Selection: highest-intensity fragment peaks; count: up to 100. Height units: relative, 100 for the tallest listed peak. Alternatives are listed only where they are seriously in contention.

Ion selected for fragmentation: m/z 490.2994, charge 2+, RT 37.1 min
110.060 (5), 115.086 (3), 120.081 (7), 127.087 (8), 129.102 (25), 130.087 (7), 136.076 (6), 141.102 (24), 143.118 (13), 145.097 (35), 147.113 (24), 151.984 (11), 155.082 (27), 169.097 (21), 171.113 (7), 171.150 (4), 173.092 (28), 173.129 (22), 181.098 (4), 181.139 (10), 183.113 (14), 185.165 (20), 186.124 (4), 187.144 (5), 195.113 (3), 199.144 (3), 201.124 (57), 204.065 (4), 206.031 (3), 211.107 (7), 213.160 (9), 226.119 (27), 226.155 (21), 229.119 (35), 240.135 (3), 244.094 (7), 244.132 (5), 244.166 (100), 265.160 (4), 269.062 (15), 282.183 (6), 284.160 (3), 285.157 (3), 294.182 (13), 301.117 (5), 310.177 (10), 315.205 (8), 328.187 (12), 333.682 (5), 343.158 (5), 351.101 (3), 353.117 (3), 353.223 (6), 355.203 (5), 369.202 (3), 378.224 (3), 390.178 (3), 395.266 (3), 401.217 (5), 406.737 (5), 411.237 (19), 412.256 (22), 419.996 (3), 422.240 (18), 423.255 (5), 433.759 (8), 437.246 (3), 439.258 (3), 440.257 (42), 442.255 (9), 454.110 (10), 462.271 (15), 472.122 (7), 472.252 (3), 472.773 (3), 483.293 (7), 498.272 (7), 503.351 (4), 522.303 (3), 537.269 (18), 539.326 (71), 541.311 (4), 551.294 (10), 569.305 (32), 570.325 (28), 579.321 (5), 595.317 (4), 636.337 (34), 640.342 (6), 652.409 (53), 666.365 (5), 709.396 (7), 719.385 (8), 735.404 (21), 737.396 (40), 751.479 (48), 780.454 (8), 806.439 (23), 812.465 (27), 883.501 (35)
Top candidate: EVVIVSATR[+6.0201] (prob. 99%)
Calculated monoisotopic mass: 978.5805 Da
Share of listed intensity explained: 25%
Bonds covered: 6 of 8
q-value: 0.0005
Protein's organism: Homo sapiens
Precursor neutral mass: 978.584 Da
Annotated peaks:
ion	m/z
y(1)	181.139
a(2)	201.124
b(2)-H2O	211.107
b(2)	229.119
y(2)-NH3	265.160
b(3)-H2O	310.177
b(3)	328.187
y(3)	353.223
y(4)	440.257
y(5)-NH3	522.303
y(5)	539.326
y(6)	652.409
y(7)	751.479

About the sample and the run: Species sampled: Homo sapiens. Experimental condition: strain: HAP1; material: cells; dose: 5 µM; time: 4 hours; extract: diGly (ubiquitin remnant) peptide enrichment. Proteolytic enzyme: trypsin. Spectra from Q Exactive Plus, fragmentation method HCD.